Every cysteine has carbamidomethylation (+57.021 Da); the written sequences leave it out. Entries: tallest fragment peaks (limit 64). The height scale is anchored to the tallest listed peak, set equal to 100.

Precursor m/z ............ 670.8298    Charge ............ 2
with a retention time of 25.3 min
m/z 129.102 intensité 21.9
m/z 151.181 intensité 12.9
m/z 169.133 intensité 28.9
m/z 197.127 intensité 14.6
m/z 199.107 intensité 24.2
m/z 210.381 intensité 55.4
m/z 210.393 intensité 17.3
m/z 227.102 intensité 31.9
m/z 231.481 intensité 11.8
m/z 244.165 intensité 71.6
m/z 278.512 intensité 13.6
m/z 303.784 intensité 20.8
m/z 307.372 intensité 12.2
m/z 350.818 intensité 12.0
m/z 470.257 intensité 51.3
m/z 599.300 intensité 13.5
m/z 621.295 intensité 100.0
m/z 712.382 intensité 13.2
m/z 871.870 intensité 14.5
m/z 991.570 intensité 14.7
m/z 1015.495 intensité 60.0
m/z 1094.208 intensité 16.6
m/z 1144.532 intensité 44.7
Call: VPESSELEPEPK
P(correct): 99%
Elemental formula: C58H93N13O23 | Theoretical neutral mass: 1339.6507 Da | Precursor mass error: -4.2 ppm | Bond coverage: 7 of 11 | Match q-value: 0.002 | Precursor neutral mass: 1339.645 Da | Stretches of unproven order: S4-E6, P9-E10, P11-K12
Ion assignments: y(1)-H2O 129.10, a(2) 169.13, b(2) 197.13, internal PE-CO 199.11, internal PE 227.10, y(2) 244.17, y(4) 470.26, y(5) 599.30, y(11)++ 621.30, y(6) 712.38, y(9) 1015.50, y(10) 1144.53

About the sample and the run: The sample was sourced from Actinia fragacea. Digestion of the proteins employed trypsin. The instrument in this experiment was Q Exactive HF; ions were fragmented by HCD.